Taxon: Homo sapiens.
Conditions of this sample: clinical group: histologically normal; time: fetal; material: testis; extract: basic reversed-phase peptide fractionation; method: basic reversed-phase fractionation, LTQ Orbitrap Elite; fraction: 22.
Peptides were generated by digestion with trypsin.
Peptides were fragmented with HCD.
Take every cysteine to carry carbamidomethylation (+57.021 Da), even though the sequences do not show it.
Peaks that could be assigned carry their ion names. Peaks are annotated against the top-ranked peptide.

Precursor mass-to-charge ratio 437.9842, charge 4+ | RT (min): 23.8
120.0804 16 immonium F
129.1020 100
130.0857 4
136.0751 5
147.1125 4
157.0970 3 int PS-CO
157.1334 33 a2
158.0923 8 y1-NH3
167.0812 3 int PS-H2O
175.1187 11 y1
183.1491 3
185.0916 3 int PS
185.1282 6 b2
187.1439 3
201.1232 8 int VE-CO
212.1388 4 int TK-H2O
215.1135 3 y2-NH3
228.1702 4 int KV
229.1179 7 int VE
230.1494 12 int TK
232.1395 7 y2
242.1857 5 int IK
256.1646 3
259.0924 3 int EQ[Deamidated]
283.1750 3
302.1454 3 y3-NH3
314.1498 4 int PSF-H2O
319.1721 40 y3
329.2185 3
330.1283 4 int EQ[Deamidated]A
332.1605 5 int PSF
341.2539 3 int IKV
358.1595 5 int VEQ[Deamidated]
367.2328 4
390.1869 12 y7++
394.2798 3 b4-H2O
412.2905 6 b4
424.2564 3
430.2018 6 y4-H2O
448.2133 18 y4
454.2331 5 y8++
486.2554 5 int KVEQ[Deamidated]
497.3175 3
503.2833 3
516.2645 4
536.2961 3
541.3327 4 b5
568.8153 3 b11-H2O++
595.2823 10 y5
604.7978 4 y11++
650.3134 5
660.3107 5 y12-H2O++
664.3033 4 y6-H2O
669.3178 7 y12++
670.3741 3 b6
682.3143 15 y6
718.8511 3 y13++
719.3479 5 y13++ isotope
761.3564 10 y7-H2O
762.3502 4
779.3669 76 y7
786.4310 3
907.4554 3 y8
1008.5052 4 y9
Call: AIKVEQ[Deamidated]ATKPSFESGR
Estimated probability: 99%
Lower-ranked matches: nothing close
Calculated mass: 1747.9105 Da; Stretches of unproven order: A1-I2